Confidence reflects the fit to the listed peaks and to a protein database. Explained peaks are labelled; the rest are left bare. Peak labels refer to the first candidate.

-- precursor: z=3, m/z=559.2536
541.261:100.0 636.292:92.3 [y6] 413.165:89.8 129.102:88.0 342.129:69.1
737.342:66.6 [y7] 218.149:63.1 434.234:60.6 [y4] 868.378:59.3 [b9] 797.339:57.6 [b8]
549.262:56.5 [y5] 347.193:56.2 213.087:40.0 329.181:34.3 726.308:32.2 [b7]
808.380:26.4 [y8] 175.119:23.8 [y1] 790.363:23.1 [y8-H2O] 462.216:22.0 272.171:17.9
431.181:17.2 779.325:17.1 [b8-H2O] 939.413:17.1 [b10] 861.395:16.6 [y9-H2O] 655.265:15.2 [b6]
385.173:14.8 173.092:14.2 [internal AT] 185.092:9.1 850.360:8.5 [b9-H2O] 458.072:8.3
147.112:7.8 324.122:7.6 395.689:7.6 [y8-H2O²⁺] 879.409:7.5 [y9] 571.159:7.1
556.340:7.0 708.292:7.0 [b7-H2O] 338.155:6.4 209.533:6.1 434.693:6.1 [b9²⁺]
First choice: TGEHTEAAAATSDSTAR (0.99)
Modified residues: none
Elemental formula: C65H106N22O30
Theoretical neutral mass: 1674.7445 Da
Source protein: YncI copper-binding domain-containing protein (RAM_00475, A0A9R0NQ68)
Species: Amycolatopsis mediterranei
Precursor neutral mass: 1674.739 Da
Order taken from the database: T1-E6, S14-A16

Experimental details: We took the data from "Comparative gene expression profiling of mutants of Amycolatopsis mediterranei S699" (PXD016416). Sample organism: Amycolatopsis mediterranei S699. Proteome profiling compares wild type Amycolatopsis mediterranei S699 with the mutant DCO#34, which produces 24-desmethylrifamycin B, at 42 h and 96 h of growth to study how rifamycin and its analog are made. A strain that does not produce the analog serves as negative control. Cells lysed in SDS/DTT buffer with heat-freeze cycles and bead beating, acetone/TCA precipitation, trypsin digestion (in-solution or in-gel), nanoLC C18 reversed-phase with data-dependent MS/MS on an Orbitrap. Peptides were produced with trypsin as the protease. Instrument | Q Exactive.